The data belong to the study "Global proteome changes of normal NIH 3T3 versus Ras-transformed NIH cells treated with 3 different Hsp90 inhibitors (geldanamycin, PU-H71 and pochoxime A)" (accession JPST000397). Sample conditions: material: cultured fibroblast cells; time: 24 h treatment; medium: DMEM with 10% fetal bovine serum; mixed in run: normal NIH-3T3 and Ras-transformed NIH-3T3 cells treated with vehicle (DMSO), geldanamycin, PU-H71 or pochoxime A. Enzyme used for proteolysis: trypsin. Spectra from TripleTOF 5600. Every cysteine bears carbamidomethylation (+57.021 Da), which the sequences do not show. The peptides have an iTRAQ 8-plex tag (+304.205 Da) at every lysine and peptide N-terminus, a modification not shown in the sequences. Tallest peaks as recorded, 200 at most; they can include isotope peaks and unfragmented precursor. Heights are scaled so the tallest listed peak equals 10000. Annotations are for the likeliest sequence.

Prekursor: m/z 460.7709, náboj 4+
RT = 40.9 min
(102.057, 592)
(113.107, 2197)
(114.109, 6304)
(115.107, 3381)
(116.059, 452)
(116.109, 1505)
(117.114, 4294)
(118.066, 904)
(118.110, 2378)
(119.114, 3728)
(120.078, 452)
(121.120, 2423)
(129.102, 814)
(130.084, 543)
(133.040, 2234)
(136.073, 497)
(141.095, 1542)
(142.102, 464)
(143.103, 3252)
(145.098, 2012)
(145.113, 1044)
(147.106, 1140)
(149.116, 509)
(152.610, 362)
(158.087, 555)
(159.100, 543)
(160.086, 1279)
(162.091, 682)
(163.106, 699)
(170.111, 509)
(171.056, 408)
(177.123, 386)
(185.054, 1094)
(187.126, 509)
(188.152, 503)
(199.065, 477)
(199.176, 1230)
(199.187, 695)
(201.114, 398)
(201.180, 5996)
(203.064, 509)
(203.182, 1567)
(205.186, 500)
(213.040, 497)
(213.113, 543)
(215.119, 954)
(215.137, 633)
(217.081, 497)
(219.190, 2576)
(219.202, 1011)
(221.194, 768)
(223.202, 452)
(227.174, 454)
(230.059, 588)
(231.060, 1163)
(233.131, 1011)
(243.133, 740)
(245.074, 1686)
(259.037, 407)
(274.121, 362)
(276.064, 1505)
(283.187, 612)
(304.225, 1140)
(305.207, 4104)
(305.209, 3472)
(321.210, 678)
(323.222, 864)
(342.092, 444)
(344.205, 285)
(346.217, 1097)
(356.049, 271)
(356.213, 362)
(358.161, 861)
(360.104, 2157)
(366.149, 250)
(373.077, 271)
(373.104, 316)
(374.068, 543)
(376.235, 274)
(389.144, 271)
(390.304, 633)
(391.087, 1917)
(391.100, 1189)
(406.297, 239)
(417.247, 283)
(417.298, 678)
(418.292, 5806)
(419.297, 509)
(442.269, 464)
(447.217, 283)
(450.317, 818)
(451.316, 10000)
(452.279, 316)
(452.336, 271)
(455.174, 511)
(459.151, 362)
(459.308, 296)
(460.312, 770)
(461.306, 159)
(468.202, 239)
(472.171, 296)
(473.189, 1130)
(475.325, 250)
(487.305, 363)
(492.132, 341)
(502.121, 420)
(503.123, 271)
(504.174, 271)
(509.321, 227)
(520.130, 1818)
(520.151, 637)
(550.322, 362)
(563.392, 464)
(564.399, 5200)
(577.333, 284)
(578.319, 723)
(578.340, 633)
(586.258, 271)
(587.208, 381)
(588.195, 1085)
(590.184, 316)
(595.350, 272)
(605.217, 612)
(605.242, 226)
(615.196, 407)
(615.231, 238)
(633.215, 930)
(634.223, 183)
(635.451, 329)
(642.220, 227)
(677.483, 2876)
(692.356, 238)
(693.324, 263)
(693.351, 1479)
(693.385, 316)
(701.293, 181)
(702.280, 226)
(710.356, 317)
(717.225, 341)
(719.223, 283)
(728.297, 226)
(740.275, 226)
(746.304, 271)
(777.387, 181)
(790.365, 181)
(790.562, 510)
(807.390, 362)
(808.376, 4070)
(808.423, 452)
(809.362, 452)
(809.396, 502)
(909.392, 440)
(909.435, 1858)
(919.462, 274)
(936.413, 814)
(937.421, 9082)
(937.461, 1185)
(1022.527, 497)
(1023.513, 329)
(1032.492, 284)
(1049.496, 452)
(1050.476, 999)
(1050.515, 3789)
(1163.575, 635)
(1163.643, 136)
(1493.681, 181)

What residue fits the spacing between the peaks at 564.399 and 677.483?
The residue mass of leucine or isoleucine (L/I) is 113.084, which matches the gap of 113.084.

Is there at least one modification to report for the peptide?
No modification to report.

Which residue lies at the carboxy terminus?
K = lysine.

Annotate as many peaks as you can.
113.107 reporter, 114.109 reporter, 115.107 reporter, 116.109 reporter, 117.114 reporter, 118.110 reporter, 119.114 reporter, 121.120 reporter, 133.040 Imm-C(cam), 305.209 whole tag, 342.092 int. DDE-H2O, 356.213 int. ELI, 358.161 int. DEL, 360.104 int. DDE, 390.304 a1, 391.087 int. CDD, 418.292 b1, 419.297 b1 isotope, 451.316 y1, 452.336 y5++, 520.130 int. CDDE, 550.322 a2, 564.399 y2, 578.319 b2, 677.483 y3, 693.351 b3, 790.365 b4-H2O, 790.562 y4, 808.376 b4, 937.421 b5, 1032.492 b6-H2O, 1050.515 b6, 1163.575 b7

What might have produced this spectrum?
ICDDELILIK [secure, 99%]